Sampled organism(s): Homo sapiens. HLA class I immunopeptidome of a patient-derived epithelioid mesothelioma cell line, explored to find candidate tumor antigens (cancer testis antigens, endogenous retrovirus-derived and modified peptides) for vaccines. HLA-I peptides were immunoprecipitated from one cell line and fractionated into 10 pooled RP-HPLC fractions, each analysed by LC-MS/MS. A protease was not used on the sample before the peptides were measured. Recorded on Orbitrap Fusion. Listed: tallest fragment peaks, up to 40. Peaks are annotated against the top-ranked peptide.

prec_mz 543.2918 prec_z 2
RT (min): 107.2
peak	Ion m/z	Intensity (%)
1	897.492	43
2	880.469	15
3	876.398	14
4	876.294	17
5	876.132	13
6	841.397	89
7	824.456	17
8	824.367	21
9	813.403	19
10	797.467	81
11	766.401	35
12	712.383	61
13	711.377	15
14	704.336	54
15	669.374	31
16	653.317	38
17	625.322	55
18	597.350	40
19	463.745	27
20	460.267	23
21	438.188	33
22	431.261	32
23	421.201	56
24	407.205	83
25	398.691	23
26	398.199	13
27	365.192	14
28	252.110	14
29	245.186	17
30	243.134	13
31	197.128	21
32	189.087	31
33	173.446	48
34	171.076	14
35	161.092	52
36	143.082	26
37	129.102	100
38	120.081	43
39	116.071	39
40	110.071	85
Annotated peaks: imm H (110.07) | a2 (161.09) | b2-H2O (171.08) | b2 (189.09) | y2 (245.19) | int(NHL) (365.19) | b7++ (421.20) | int(WNH) (438.19) | b6 (704.34) | a7 (813.40) | b7-NH3 (824.37) | b7 (841.40) | y7-NH3 (880.47) | y7 (897.49)
Likeliest peptide: STSKWNHLL (0.90)
Modifications: none
Chemical formula: C49H76N14O14
Precursor mass error: +2.3 ppm
Matched intensity: 37%
Cleavages seen: 3 of 8
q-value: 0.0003
Order not fixed by the main ion series: S1-T2, S3-N6